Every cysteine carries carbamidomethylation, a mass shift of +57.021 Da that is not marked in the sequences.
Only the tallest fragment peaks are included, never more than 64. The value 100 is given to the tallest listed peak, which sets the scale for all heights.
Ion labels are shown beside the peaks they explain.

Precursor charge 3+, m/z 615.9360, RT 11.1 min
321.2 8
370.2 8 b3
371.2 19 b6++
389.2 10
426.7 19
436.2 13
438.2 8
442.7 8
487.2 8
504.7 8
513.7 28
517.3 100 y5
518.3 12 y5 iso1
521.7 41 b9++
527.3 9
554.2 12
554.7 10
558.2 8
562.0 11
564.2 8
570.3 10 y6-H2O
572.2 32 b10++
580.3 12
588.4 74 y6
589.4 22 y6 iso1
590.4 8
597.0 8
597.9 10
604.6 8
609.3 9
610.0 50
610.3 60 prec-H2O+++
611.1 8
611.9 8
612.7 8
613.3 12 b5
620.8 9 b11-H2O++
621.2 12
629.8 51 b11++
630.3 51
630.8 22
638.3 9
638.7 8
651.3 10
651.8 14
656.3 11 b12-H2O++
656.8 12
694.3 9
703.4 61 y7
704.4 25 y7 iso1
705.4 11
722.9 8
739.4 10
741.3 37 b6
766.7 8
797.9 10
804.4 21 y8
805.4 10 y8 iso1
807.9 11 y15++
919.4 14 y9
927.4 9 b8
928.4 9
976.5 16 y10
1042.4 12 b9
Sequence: TMHQDQEGDTDAGLKAE (prob. 99%)
PTMs: none
Error: +0.8 ppm
Matched intensity: 58%
Cleavages seen: 10 of 16
Species: Homo sapiens
Neutral mass: 1844.786 Da
Residues whose order the peaks leave open: T1-M2, Q4-D5, G13-E17

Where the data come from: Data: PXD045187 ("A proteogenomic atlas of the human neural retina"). The biological material was derived from Homo sapiens. Sample conditions: material: neural retina; clinical group: healthy (no visual impairment). Peptides were generated by digestion with chymotrypsin. Spectrometer: timsTOF Pro 2. Fragment tolerance: 0.5 m/z.